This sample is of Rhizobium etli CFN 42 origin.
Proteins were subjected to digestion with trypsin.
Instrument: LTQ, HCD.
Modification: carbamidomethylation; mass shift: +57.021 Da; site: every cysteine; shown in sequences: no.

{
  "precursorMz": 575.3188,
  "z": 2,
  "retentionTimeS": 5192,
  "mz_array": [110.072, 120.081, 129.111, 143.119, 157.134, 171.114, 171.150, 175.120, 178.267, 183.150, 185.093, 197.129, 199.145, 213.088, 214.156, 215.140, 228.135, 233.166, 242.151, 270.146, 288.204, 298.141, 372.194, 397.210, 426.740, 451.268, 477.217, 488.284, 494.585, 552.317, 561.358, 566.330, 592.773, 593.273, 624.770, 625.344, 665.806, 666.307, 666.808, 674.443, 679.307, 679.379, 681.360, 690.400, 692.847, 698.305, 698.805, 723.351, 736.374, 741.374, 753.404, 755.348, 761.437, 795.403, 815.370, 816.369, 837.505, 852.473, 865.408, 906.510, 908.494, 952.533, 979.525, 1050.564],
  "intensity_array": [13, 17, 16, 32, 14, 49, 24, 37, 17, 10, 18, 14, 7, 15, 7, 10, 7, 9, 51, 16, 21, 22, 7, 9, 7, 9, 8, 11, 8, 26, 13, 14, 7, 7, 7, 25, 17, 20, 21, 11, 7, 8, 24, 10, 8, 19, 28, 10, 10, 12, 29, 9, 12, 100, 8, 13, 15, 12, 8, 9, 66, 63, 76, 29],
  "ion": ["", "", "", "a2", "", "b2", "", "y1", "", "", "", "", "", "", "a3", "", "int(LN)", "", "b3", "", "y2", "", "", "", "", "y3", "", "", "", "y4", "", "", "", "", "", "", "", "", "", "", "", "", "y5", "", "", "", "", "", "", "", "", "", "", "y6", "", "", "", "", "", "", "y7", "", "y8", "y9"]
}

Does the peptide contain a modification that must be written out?
None.

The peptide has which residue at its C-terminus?
Arginine [R].

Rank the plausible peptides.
{"VAALNETYLR": "high, 99%"}